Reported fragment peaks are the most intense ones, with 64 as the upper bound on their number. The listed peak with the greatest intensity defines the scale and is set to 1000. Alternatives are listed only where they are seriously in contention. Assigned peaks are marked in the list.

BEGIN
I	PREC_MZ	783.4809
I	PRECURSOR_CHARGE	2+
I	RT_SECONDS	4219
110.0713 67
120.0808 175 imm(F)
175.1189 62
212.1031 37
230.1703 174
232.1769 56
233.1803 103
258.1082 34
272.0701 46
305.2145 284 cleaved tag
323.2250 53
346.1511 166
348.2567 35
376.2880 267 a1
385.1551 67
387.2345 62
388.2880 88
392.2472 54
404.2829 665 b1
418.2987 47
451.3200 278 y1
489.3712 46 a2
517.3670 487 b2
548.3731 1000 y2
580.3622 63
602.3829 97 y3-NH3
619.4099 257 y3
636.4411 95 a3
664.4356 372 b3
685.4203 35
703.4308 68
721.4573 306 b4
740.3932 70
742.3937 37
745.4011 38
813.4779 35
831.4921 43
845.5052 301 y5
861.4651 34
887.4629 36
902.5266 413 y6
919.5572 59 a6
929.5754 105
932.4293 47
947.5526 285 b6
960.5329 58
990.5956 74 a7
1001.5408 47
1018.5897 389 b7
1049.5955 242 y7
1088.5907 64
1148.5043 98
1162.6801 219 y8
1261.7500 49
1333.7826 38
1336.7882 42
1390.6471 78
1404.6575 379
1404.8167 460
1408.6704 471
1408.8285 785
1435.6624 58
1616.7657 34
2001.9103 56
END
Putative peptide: [TMTpro]-VLFGPEAPK[TMTpro]
Confidence: 99%
Also possible: none
PTMs: a TMTpro tag on the N-terminus and a TMTpro tag on K9
Chemical formula: C62[13C]14H122N12[15N]4O18
Precursor error: -0.1 ppm
Share of listed intensity explained: 58%
Backbone bonds with an ion: 7 of 8
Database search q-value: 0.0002
Precursor neutral mass: 1564.947 Da
Order not fixed by the main ion series: P5-E6

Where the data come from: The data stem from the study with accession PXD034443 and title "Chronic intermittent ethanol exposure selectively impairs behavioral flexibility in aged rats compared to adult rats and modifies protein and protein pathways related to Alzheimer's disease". The sample material stems from Rattus norvegicus. Experimental condition: material: hippocampus; time: aged (70 weeks old at start); tmt mix: ethanol gavage and water gavage rats; fraction: 14. Peptides were generated by digestion with trypsin. The spectra were recorded on Q Exactive HF.